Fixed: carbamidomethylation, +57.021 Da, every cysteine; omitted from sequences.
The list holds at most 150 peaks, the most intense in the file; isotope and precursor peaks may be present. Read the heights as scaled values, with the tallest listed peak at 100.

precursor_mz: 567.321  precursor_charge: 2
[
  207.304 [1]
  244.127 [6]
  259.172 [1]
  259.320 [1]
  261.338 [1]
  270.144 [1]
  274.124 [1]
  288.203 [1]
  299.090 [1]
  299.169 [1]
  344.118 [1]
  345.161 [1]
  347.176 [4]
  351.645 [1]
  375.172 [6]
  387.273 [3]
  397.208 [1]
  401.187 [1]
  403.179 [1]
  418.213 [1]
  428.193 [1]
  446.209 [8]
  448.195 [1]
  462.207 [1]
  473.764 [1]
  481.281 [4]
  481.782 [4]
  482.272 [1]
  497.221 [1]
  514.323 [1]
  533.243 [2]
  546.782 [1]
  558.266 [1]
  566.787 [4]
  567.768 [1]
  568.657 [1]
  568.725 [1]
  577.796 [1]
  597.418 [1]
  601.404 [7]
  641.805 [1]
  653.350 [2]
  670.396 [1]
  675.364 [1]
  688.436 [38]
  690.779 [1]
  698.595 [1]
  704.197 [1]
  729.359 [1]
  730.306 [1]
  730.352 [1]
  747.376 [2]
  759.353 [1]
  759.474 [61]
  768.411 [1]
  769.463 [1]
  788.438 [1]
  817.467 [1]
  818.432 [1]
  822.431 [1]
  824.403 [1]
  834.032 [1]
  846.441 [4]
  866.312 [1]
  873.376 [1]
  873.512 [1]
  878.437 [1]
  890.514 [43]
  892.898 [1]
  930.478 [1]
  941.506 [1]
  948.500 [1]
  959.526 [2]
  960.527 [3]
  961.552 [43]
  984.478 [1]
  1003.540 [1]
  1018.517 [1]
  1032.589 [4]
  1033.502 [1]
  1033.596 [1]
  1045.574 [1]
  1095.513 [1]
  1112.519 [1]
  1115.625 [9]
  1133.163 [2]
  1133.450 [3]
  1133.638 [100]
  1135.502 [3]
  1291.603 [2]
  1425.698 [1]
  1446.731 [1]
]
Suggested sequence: TAAMASK[hydroxyisobutyryl]VIR
Match confidence: strong, 90%
PTMs: hydroxyisobutyrylation on K7
Molecular formula: C48H88N14O15S
Share of listed intensity explained: 84%
Bonds covered: 9 of 9
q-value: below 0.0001
Source protein: UDP-glucuronosyltransferase 3A1 (Ugt3a1, Q3UP75)
Residues: 435-444
Organism: Mus musculus
Precursor neutral mass: 1132.627 Da
Order not shown by the fragments: none
Fragment annotation:
244.127 → b3
274.124 → internal AAM
288.203 → y2
345.161 → internal AAMA
347.176 → a4
375.172 → b4
387.273 → y3
418.213 → a5
428.193 → b5-H2O
446.209 → b5
481.281 → y8++
481.782 → y8++ 13C
514.323 → internal SK[hydroxyisobutyryl]VI
533.243 → b6
601.404 → y4
688.436 → y5
729.359 → b7-H2O
730.352 → b7-NH3
747.376 → b7
759.474 → y6
846.441 → b8
890.514 → y7
959.526 → b9
960.527 → b9 13C
961.552 → y8
1032.589 → y9
1033.596 → y9 13C
1133.638 → precursor

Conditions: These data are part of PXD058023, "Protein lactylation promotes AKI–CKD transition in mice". The analysed material came from Mus musculus. Recorded for this sample: material: kidney. Proteins were cut into peptides with trypsin. Tandem mass spectra were obtained on timsTOF Pro. Peaks come from MaxQuant's processed lists, in which most multiply charged fragments are given as 1+.